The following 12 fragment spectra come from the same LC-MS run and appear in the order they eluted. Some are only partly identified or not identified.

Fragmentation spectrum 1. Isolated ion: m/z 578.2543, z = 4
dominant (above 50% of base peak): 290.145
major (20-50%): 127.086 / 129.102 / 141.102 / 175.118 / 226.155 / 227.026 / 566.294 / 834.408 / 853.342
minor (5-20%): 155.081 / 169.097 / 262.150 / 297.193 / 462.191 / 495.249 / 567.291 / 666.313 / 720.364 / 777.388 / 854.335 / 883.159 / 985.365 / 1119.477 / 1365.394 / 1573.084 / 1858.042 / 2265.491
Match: APKPDGPGGGPGGSH[+57.0215]MGGNYGDDR
Chance of being right: 0.35
Alternative assignments: something else - 0.65
Assignments: y(1) = 175.118 | y(2) = 290.145 | y(4) = 462.191 | y(8) = 853.342 | b(2) = 169.097 | b(3) = 297.193 | b(6) = 566.294 | b(8) = 720.364 | b(9) = 777.388 | b(10) = 834.408 | a(2) = 141.102 | internal GP-CO = 127.086 | internal GP = 155.081 | internal PK = 226.155

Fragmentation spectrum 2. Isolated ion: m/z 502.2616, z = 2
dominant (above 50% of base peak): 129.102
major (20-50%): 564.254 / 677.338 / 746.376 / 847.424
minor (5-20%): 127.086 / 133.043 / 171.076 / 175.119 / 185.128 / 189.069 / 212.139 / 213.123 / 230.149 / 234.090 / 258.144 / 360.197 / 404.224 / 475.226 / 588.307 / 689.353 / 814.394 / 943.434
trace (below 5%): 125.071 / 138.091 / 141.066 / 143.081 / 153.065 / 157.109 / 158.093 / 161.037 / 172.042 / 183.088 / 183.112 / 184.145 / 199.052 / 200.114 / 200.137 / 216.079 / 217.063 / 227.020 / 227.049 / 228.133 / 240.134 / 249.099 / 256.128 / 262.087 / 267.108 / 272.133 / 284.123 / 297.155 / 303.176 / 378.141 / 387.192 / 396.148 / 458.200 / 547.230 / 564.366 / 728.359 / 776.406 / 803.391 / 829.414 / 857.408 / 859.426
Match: [+57.0215]-VTGTLDANR
Chance of being right: 0.85
Alternative assignments: something else - 0.15
Error: -0.8 ppm | Share of listed intensity explained: 54% | Bond coverage: 7 of 8 | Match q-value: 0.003
Assignments: y(1) = 175.119 | y(3) = 360.197 | y(4) = 475.226 | y(5) = 588.307 | y(6) = 689.353 | y(7) = 746.376 | y(8) = 847.424 | b(2) = 258.144 | y(1)-H2O = 157.109 | y(1)-NH3 = 158.093 | y(2)-NH3 = 272.133 | y(4)-NH3 = 458.200 | y(7)-H2O = 728.359 | b(2)-H2O = 240.134 | b(3)-H2O = 297.155 | a(1) = 129.102 | a(2) = 230.149

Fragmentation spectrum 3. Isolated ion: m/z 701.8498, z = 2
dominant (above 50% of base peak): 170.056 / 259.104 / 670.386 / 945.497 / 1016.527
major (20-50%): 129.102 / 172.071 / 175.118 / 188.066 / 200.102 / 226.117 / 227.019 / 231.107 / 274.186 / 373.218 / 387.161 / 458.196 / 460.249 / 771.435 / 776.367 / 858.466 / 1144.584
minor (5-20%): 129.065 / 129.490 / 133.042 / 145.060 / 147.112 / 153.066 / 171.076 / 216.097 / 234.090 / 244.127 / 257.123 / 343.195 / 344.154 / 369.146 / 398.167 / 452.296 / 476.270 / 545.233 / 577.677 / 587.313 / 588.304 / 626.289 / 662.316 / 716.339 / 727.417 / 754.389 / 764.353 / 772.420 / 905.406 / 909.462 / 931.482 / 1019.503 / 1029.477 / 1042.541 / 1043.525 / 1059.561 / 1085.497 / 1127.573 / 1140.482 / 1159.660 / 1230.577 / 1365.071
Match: [+43.0058]-SGAQASSTPLSPTR
Chance of being right: 0.90
Error: +0.2 ppm | Share of listed intensity explained: 61% | Bond coverage: 10 of 13 | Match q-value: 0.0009
Assignments: y(1) = 175.118 | y(3) = 373.218 | y(4) = 460.249 | y(6) = 670.386 | y(7) = 771.435 | y(8) = 858.466 | y(9) = 945.497 | y(10) = 1016.527 | y(11) = 1144.584 | b(2) = 188.066 | b(3) = 259.104 | b(4) = 387.161 | b(5) = 458.196 | b(6) = 545.233 | y(11)-NH3 = 1127.573 | b(2)-H2O = 170.056 | b(4)-H2O = 369.146 | a(3) = 231.107 | internal GA = 129.065 | internal AQ = 200.102 | internal GAQ = 257.123

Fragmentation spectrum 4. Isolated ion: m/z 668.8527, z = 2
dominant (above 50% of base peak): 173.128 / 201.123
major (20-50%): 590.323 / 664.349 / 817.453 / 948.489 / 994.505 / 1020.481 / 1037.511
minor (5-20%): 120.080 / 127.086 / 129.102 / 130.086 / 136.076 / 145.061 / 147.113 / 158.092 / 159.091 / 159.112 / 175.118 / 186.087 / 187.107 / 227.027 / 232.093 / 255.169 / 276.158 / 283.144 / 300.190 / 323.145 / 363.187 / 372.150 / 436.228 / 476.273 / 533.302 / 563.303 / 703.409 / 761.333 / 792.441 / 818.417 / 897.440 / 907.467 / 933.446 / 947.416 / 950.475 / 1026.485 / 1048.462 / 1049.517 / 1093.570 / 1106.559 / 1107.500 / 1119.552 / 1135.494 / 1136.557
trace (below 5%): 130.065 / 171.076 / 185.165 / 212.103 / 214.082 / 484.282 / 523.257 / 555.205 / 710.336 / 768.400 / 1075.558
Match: SLVSDK[+43.0058]TSISEK
Chance of being right: 0.75
Alternative assignments: [+43.0058]-SLVSDKTSISEK - 0.10; something else - 0.15
Positional isomers that this scan does not fully resolve.
Assignments (best match): y(1) = 147.113 | y(2) = 276.158 | y(3) = 363.187 | y(4) = 476.273 | y(5) = 563.303 | y(6) = 664.349 | y(8) = 950.475 | y(9) = 1037.511 | b(2) = 201.123 | b(3) = 300.190 | y(1)-H2O = 129.102 | y(1)-NH3 = 130.086 | y(7)-NH3 = 818.417 | y(8)-NH3 = 933.446 | y(9)-NH3 = 1020.481 | y(10)-NH3 = 1119.552 | a(2) = 173.128 | internal VS-CO = 159.112 | internal VS = 187.107

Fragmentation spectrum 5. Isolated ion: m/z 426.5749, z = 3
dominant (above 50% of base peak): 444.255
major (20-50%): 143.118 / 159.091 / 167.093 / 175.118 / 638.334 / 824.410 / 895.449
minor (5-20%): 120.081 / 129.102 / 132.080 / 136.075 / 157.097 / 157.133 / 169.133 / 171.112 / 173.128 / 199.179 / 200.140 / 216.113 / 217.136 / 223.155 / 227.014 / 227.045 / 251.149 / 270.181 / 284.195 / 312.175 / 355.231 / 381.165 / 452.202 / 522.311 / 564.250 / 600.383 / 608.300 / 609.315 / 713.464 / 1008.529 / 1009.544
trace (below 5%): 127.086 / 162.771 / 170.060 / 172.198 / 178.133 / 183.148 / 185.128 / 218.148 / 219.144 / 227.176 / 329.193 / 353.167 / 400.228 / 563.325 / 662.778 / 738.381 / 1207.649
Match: VGIIAWH[+57.0215]PTAR
Chance of being right: 0.90
Error: -0.9 ppm | Share of listed intensity explained: 58% | Bond coverage: 7 of 10 | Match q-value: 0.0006
Assignments: y(1) = 175.118 | y(4) = 444.255 | y(5) = 638.334 | y(6) = 824.410 | y(7) = 895.449 | y(8) = 1008.529 | b(2) = 157.097 | b(3) = 270.181 | y(3)-H2O = 329.193 | a(2) = 129.102 | internal GI-CO = 143.118 | internal IA-CO = 157.133 | internal GI = 171.112 | internal IA = 185.128 | internal II-CO = 199.179 | internal II = 227.176 | internal GII = 284.195 | internal GIIA = 355.231 | internal WH[+57.0215] = 381.165 | internal AWH[+57.0215] = 452.202 | imm(W) = 159.091

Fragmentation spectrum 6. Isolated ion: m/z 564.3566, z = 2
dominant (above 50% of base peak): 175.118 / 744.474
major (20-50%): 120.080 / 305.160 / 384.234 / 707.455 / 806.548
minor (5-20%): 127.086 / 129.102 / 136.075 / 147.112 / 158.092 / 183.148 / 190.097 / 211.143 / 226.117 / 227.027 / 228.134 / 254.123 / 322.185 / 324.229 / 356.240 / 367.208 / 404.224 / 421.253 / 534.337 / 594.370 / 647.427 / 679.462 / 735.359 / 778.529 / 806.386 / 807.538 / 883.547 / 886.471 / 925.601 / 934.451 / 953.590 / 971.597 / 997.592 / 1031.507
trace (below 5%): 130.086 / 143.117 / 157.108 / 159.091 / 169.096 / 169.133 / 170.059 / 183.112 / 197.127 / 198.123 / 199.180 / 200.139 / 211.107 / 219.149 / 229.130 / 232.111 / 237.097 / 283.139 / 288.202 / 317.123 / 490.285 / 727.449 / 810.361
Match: INRPIIVFR
Chance of being right: 0.99
Error: +1.0 ppm | Share of listed intensity explained: 67% | Bond coverage: 7 of 8 | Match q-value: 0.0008 | Termini: one end was not made by the enzyme
Assignments: y(1) = 175.118 | y(2) = 322.185 | y(3) = 421.253 | y(4) = 534.337 | y(5) = 647.427 | y(6) = 744.474 | b(2) = 228.134 | b(3) = 384.234 | b(5) = 594.370 | b(6) = 707.455 | b(8) = 953.590 | y(1)-H2O = 157.108 | y(1)-NH3 = 158.092 | y(2)-NH3 = 305.160 | y(3)-NH3 = 404.224 | y(6)-NH3 = 727.449 | y(7)-NH3 = 883.547 | y(8)-NH3 = 997.592 | b(2)-NH3 = 211.107 | b(3)-NH3 = 367.208 | a(2) = 200.139 | a(3) = 356.240 | a(6) = 679.462 | a(8) = 925.601 | internal PI-CO = 183.148 | internal PI = 211.143 | internal PII = 324.229 | imm(F) = 120.080

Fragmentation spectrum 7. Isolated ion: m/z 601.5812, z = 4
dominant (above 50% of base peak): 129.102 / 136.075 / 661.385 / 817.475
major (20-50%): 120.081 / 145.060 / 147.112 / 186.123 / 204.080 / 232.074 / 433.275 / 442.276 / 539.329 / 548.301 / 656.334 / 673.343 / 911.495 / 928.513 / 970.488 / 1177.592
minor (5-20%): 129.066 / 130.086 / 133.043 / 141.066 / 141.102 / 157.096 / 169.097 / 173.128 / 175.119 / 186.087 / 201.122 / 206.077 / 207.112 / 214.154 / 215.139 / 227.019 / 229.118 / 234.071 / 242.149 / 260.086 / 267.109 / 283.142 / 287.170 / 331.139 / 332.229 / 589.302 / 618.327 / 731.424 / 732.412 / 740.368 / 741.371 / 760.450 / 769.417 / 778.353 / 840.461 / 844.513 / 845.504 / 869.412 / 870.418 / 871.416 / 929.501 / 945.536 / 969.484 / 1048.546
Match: [+57.0215]-RLEAELAAHEPAIQGVLDTGKK
Chance of being right: 0.60
Alternative assignments: something else - 0.40
Assignments: y(1) = 147.112 | y(3) = 332.229 | y(4) = 433.275 | y(5) = 548.301 | y(6) = 661.385 | y(7) = 760.450 | y(8) = 817.475 | y(9) = 945.536 | b(5) = 656.334 | b(6) = 769.417 | b(7) = 840.461 | b(8) = 911.495 | b(9) = 1048.546 | b(10) = 1177.592 | b(10)^2 = 589.302 | b(12)^2 = 673.343 | b(17)^2 = 928.513 | y(1)-H2O = 129.102 | y(1)-NH3 = 130.086 | internal TGK = 287.170

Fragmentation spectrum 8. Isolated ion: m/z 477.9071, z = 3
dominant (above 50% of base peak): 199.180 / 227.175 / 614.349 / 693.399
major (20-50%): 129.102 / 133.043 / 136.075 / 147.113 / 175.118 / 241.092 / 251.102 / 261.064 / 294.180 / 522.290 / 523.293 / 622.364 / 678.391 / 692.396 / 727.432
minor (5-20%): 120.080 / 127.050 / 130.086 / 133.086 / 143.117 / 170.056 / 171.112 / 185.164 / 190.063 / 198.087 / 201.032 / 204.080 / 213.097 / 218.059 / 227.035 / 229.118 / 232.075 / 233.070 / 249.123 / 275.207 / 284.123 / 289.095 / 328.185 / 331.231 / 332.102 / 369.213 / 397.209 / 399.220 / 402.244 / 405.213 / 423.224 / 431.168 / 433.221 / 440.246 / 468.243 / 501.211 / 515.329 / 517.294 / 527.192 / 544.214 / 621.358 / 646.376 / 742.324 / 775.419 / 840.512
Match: [+43.0058]-HFESLEEELKK
Chance of being right: 0.30
Alternative assignments: something else - 0.70
Assignments: y(1) = 147.113 | y(2) = 275.207 | y(5) = 646.376 | y(6) = 775.419 | b(4) = 544.214 | y(1)-H2O = 129.102 | y(1)-NH3 = 130.086 | imm(F) = 120.080

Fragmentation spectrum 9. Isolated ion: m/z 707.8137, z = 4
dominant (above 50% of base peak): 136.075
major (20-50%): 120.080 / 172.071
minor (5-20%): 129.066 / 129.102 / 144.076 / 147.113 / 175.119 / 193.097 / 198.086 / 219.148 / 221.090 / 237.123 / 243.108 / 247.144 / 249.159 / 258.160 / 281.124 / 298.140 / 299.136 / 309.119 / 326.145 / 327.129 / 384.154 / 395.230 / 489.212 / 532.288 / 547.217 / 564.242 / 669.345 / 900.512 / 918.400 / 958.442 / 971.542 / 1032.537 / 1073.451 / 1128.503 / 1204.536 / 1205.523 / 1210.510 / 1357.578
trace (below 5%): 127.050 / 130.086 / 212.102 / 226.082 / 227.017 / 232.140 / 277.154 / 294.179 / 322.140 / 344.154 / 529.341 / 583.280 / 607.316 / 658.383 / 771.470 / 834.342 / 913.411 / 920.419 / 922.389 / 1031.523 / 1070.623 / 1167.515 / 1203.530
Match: [+43.0058]-QATYGYYLGNPAEFHDSSDHHTFK
Chance of being right: 0.90
Error: -0.2 ppm | Share of listed intensity explained: 65% | Bond coverage: 14 of 23 | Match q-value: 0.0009
Assignments: y(1) = 147.113 | y(2) = 294.179 | y(3) = 395.230 | y(4) = 532.288 | y(5) = 669.345 | y(8) = 958.442 | y(9) = 1073.451 | y(10) = 1210.510 | y(11) = 1357.578 | y(16)^2 = 913.411 | b(1) = 172.071 | b(2) = 243.108 | b(3) = 344.154 | b(5) = 564.242 | y(1)-H2O = 129.102 | y(1)-NH3 = 130.086 | y(2)-NH3 = 277.154 | b(2)-NH3 = 226.082 | b(3)-H2O = 326.145 | b(3)-NH3 = 327.129 | b(4)-H2O = 489.212 | b(5)-NH3 = 547.217 | a(1) = 144.076 | internal YG-CO = 193.097 | internal NP = 212.102 | internal YG = 221.090 | internal PAE = 298.140 | internal TYG = 322.140 | internal YGY = 384.154 | imm(F) = 120.080 | imm(Y) = 136.075

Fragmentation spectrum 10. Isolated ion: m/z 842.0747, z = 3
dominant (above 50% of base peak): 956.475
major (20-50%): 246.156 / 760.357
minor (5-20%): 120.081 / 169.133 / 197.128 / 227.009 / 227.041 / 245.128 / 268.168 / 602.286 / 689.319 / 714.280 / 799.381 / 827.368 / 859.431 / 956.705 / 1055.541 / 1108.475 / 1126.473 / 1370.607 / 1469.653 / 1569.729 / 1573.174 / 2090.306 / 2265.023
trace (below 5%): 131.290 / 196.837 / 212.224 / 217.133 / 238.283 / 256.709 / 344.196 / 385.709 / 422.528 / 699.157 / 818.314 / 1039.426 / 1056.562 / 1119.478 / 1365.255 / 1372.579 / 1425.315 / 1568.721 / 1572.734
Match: [+57.0215]-FNEEHIPDSPFVVPVASPSGDAR
Chance of being right: 0.45
Alternative assignments: FNEEH[+57.0215]IPDSPFVVPVASPSGDAR - 0.20; something else - 0.35
Positional isomers that this scan does not fully resolve.
Assignments (best match): y(2) = 246.156 | y(6) = 602.286 | y(7) = 689.319 | y(8) = 760.357 | y(9) = 859.431 | y(10) = 956.475 | y(11) = 1055.541 | b(5) = 714.280 | b(6) = 827.368 | b(8) = 1039.426 | b(9) = 1126.473 | b(11) = 1370.607 | b(12) = 1469.653 | b(13) = 1568.721 | b(9)-H2O = 1108.475 | internal VP-CO = 169.133 | internal VP = 197.128 | internal PF-CO = 217.133 | internal PF = 245.128 | internal PFV = 344.196 | imm(F) = 120.081 | b(13) M+1 = 1569.729

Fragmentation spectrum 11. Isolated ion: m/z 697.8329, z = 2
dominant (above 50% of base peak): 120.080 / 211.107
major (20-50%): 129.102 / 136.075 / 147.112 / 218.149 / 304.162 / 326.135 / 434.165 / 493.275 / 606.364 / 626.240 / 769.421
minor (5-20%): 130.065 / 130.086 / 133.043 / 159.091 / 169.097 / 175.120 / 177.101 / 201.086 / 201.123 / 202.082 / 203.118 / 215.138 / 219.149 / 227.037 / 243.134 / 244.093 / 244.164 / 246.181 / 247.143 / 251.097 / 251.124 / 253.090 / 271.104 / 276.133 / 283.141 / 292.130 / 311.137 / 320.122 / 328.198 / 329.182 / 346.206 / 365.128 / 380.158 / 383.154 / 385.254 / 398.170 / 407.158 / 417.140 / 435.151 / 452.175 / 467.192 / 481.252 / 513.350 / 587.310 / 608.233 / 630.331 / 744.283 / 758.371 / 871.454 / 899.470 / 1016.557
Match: LN[-17.0265]DGNEYLFQAK
Chance of being right: 0.75
Alternative assignments: something else - 0.25
Assignments: y(1) = 147.112 | y(2) = 218.149 | y(3) = 346.206 | y(4) = 493.275 | y(5) = 606.364 | y(6) = 769.421 | b(2) = 211.107 | b(3) = 326.135 | b(4) = 383.154 | b(6) = 626.240 | y(1)-H2O = 129.102 | y(1)-NH3 = 130.086 | y(2)-NH3 = 201.123 | y(3)-H2O = 328.198 | y(3)-NH3 = 329.182 | b(6)-H2O = 608.233 | internal NE = 244.093 | internal FQ = 276.133 | internal NEY = 407.158 | imm(F) = 120.080 | imm(Y) = 136.075

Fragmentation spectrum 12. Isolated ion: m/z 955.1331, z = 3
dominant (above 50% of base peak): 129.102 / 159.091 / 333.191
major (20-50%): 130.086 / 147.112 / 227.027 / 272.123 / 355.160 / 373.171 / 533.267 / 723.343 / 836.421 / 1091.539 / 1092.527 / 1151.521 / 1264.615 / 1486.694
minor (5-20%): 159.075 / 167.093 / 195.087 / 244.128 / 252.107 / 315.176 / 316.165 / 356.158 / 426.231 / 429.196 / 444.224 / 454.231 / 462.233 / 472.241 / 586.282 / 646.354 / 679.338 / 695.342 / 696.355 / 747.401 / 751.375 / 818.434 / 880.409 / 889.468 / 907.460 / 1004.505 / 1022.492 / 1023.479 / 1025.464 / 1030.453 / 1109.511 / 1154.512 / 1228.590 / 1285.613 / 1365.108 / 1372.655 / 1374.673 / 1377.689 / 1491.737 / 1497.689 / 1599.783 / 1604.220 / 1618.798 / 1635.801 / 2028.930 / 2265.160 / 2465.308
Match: [+57.0215]-VDTVNHLADELINSGHSDAATIAEWK
Chance of being right: 0.75
Alternative assignments: something else - 0.25
Assignments: y(1) = 147.112 | y(2) = 333.191 | y(3) = 462.233 | y(4) = 533.267 | y(5) = 646.354 | y(6) = 747.401 | y(7) = 818.434 | y(8) = 889.468 | y(9) = 1004.505 | y(10) = 1091.539 | y(11) = 1228.590 | y(12) = 1285.613 | y(13) = 1372.655 | y(14) = 1486.694 | y(15) = 1599.783 | b(2) = 272.123 | b(3) = 373.171 | b(4) = 472.241 | b(5) = 586.282 | b(6) = 723.343 | b(7) = 836.421 | b(8) = 907.460 | b(8)^2 = 454.231 | b(9) = 1022.492 | b(10) = 1151.521 | b(11) = 1264.615 | b(12) = 1377.689 | b(13) = 1491.737 | b(15) = 1635.801 | b(19)^2 = 1023.479 | b(21)^2 = 1109.511 | y(1)-NH3 = 130.086 | y(2)-NH3 = 316.165 | y(3)-H2O = 444.224 | b(3)-H2O = 355.160 | b(15)-NH3 = 1618.798 | b(19)-NH3 = 2028.930 | a(1) = 129.102 | a(2) = 244.128 | a(6) = 695.342 | internal GH-CO = 167.093 | internal GH = 195.087 | internal NH = 252.107 | internal LADE = 429.196 | imm(W) = 159.091

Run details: The sample originates from Homo sapiens. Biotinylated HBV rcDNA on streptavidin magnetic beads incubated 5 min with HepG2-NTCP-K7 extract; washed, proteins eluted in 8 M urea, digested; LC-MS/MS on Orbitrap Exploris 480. The protein sample was treated with trypsin for digestion. How were the spectra acquired? On Orbitrap Exploris 480, using HCD.